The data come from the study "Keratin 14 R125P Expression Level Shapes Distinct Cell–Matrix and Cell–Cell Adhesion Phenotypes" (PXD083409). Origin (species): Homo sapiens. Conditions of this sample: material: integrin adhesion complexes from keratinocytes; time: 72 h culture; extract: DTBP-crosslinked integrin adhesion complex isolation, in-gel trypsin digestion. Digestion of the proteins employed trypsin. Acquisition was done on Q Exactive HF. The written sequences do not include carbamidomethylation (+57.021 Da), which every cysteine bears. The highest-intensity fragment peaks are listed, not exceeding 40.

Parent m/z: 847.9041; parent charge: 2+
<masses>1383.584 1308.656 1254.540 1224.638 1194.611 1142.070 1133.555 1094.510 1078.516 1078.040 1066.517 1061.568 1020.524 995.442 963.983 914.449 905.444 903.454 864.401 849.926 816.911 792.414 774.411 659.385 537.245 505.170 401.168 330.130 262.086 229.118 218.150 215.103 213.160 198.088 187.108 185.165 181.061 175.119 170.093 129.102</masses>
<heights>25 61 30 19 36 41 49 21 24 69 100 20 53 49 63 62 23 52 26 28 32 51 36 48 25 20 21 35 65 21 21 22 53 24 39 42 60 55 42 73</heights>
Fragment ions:
y1	175.119
y4	537.245
y7	864.401
y8	995.442
y9	1094.510
y10	1254.540
y11	1383.584
b2	213.160
a2	185.165
Sequence: LVVECVMNNVTCTR (secure)
Modified residues: only the fixed ones | Elemental formula: C68H119N21O23S3 | Theoretical neutral mass: 1693.7950 Da | Error: -0.8 ppm | Matched intensity: 20% | Bonds covered: 8 of 13 | Source protein: Fatty acid-binding protein 5 (FABP5, Q01469) | Location: 116-129 | Protein's organism: Homo sapiens | Measured neutral mass: 1693.794 Da